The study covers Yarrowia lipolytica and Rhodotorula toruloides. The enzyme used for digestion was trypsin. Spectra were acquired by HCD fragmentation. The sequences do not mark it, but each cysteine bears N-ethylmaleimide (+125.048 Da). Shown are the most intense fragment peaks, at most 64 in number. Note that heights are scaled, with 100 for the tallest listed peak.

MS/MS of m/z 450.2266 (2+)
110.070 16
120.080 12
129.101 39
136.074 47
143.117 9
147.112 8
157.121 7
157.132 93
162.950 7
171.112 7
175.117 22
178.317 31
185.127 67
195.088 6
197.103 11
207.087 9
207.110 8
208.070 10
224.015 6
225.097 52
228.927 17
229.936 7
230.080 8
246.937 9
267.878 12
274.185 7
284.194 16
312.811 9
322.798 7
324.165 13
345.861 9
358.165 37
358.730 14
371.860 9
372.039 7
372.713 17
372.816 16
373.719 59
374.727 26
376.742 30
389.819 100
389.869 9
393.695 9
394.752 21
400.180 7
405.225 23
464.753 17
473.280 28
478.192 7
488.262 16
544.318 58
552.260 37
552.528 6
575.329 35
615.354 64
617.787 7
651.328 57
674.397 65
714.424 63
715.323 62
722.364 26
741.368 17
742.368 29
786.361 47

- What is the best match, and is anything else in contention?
  LAYM[Oxidation]MVR (prob. 95%)

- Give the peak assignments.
  a2 (157.132), b2 (185.127), y5 (715.323), y5-CH4SO (651.328), immonium Y (136.074), y6 (786.361), y4 (552.260), y5 2+ (358.165), y6-CH4SO (722.364), y3 (405.225), y1 (175.117), y4-CH4SO (488.262), y2 (274.185)